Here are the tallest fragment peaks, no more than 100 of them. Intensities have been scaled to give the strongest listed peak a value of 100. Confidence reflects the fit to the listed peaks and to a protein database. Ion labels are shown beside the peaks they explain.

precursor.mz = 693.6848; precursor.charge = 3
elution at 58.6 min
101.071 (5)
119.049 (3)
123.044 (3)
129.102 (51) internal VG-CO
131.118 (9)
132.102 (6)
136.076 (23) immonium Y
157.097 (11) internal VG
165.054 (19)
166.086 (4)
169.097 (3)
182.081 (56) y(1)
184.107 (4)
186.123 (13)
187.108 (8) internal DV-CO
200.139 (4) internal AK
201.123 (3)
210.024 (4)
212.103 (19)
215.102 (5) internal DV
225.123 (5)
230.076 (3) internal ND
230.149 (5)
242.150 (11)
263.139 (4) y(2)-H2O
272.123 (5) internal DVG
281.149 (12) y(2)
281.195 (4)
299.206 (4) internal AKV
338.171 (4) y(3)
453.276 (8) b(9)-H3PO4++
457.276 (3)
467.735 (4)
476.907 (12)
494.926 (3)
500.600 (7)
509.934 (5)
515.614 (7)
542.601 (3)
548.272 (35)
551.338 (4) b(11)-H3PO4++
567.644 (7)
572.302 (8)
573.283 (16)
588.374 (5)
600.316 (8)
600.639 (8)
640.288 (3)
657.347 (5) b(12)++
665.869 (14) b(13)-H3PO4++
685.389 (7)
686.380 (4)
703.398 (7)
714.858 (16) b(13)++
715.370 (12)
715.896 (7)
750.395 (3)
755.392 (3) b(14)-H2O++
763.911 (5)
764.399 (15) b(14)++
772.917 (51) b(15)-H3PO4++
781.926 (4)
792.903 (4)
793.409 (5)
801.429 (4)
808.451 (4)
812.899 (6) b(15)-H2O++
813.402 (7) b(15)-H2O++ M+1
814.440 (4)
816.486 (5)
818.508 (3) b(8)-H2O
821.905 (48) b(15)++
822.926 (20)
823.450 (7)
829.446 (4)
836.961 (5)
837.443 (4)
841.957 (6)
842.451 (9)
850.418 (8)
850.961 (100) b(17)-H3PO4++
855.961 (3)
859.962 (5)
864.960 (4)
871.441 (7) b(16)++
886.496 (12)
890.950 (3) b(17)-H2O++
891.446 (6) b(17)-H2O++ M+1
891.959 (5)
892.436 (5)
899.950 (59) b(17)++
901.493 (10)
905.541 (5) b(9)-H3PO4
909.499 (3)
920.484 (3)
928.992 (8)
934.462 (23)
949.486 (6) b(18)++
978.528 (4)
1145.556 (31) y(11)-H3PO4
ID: ARGPRAKVS[Phospho]PVNDVDVGVY
Confidence: 0.90
Lower-ranked matches: none found
Mods: phosphorylation on S9 | Chemical formula: C87H144N27O30P | Monoisotopic mass: 2078.0310 Da | Explained intensity: 56% | Source protein: Charged multivesicular body protein 7 (CHMP7, Q8WUX9) | Observed mass: 2078.033 Da

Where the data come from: Organism: Homo sapiens. Recorded for this sample: material: prefrontal cortex, sarkosyl-insoluble filament extract; clinical group: FTLD-TDP type C; extract: sarkosyl-insoluble, chymotrypsin digest; fraction: 2. Protein digestion was performed with chymotrypsin. Tandem mass spectra were obtained on Q Exactive Plus by means of HCD fragmentation.